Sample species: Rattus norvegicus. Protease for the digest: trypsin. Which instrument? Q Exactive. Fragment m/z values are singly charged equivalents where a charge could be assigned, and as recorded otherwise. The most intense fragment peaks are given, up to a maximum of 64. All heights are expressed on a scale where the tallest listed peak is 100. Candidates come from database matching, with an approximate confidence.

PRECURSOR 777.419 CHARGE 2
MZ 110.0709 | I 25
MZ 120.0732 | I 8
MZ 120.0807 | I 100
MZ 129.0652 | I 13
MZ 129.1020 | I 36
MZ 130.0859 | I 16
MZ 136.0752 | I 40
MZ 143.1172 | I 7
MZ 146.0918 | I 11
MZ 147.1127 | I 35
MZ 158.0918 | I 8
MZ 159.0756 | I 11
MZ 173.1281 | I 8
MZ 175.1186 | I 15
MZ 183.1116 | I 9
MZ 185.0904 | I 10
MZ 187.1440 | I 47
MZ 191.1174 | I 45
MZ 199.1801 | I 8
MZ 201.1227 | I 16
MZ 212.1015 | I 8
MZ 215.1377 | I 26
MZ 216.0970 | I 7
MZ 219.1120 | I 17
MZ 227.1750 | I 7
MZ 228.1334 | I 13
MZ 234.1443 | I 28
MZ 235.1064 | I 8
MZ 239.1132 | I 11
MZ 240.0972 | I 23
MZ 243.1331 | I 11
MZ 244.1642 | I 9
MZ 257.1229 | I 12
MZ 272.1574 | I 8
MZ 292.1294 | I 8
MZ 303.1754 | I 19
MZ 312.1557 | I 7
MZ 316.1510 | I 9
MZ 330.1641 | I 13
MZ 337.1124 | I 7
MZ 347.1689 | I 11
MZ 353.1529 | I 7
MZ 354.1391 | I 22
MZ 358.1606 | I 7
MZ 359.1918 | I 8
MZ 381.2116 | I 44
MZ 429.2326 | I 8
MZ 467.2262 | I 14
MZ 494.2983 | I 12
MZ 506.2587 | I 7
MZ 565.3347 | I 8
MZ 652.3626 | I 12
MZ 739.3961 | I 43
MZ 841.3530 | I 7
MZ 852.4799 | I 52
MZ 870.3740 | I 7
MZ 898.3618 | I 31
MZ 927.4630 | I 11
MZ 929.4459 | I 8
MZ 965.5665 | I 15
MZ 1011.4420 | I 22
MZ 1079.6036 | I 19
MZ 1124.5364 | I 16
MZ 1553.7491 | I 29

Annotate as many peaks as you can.
Imm-F = 120.0807; y1-H2O+ = 129.1020; y1-NH3+ = 130.0859; y1+ = 147.1127; a2+ = 191.1174; b2+ = 219.1120; y2+ = 234.1443; internal SAL = 272.1574; b3+ = 347.1689; internal ISSA = 359.1918; y3+ = 381.2116; y4+ = 494.2983; y5+ = 565.3347; y6+ = 652.3626; y7+ = 739.3961; y8+ = 852.4799; y9+ = 965.5665; y10+ = 1079.6036

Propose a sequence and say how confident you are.
AFQQNLISSALFSK (99%)

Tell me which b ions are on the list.
b2 and b3.

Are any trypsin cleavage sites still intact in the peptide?
The peptide contains none.

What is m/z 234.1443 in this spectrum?
The peak at m/z 234.1443 is assigned to y2+, which represents the last 2 residues (SK), charge 1+.